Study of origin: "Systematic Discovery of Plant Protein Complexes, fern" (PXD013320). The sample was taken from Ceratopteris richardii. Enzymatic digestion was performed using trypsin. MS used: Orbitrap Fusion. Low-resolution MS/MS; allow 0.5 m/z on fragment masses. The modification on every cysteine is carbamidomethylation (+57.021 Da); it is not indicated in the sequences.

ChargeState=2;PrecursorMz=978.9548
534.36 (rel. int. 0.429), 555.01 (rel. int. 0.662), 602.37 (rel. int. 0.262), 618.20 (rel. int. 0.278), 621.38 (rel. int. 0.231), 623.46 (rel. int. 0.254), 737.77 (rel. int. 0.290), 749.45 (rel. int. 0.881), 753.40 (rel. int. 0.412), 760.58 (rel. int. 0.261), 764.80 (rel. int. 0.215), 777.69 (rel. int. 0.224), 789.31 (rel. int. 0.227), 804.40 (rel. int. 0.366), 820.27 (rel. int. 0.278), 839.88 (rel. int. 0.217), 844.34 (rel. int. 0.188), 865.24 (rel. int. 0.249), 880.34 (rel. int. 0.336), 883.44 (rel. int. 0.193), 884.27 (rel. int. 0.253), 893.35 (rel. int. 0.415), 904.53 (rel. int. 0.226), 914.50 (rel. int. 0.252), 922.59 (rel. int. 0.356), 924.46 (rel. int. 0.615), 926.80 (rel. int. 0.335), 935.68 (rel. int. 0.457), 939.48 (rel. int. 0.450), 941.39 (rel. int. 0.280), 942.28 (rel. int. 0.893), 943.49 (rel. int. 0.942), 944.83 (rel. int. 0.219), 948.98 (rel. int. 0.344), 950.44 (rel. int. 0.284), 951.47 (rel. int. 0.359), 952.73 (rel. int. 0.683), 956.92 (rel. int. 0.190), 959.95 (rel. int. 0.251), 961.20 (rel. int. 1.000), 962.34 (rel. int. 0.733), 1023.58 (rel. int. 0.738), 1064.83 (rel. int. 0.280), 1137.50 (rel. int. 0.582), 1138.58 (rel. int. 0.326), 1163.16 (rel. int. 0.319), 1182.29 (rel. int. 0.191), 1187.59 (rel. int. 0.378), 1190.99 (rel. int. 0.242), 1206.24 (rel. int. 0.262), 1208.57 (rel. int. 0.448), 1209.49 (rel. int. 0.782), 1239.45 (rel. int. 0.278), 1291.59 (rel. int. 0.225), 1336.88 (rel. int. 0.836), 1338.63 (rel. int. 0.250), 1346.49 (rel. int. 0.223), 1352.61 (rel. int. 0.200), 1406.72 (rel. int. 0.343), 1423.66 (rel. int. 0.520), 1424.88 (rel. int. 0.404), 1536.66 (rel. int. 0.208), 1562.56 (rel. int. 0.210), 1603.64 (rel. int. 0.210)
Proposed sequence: DYAALSGAANGNVSNETFR 99%
Mods: none
Elemental formula: C82H125N25O31
Calculated mass: 1955.8973 Da
Intensity explained: 26%
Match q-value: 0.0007
Protein match: glycine--tRNA ligase (KP509_20G009400, A0A8T2SFW8)
Residues: 59-77
Organism: Ceratopteris richardii
Annotated peaks: b5 (534.36) | b6 (621.38) | b8 (749.45) | y6 (753.40) | y16(2+) (804.40) | y17(2+) (839.88) | y9 (1023.58) | y10 (1137.50) | y10 iso1 (1138.58) | y11 (1208.57) | b14 (1291.59) | y13 (1336.88) | y14 (1423.66) | y15 (1536.66)